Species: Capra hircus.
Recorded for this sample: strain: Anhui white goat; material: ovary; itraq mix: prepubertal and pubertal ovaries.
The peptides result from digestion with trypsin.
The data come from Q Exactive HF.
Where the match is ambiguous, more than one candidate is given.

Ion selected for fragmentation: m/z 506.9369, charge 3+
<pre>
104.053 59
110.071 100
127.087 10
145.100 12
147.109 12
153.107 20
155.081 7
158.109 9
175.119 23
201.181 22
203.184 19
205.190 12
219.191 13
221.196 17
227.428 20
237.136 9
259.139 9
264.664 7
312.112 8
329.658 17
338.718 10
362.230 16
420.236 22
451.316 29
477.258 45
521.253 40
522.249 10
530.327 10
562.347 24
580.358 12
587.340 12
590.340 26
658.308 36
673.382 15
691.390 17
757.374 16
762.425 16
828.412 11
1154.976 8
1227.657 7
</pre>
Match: [+304.2054]-DGLTAVHC[+71.0371]ATR
Confidence: medium, 75%
Alternative assignments: none
Neutral mass: 1517.789 Da
Assigned peaks:
ion	m/z
y(1)	175.119
y(4)	521.253
y(5)	658.308
y(5)++	329.658
y(6)	757.374
y(7)	828.412
b(1)	420.236
b(2)	477.258
b(3)	590.340
b(4)	691.390
b(5)	762.425
y(2)-NH3	259.139
b(4)-H2O	673.382
a(3)	562.347
int. HC[+71.0371]	312.112
Imm-H	110.071